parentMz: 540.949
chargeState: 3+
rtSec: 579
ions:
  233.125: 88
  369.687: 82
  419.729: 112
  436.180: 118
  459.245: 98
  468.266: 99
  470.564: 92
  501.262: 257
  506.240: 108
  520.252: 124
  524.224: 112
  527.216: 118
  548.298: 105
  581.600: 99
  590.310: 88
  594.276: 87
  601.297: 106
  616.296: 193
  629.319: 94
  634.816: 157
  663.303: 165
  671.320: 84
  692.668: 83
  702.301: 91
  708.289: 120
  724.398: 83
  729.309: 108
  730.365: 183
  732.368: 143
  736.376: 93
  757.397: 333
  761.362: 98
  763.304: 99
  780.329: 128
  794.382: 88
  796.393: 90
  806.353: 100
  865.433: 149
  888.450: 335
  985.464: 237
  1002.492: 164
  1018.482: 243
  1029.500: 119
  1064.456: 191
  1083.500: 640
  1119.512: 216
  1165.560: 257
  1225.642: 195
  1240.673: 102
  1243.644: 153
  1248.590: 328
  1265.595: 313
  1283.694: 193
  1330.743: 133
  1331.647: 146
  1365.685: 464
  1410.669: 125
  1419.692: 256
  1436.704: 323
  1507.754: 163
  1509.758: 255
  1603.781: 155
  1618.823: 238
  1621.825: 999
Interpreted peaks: y12 1365.685, y8 888.450, y11-18 1248.590, y13 1436.704, y10 1165.560, y13-17 1419.692, y9-17 985.464, y9 1002.492, y14 1507.754, y6 732.368, int TYNG 436.180
Candidate: LAAVTYNGVDNNKNK
Estimated probability: 99%
Monoisotopic mass: 1619.8267 Da
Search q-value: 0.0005
Protein: Septin-7 (Septin7, O55131)
Protein's organism: Mus musculus
Neutral mass: 1619.825 Da
Residues the ladder does not order: V4-T5, G8-V9, D10-K15

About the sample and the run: The sample was prepared from Mus musculus. Proteins were digested with trypsin. Instrument for these spectra: timsTOF Pro.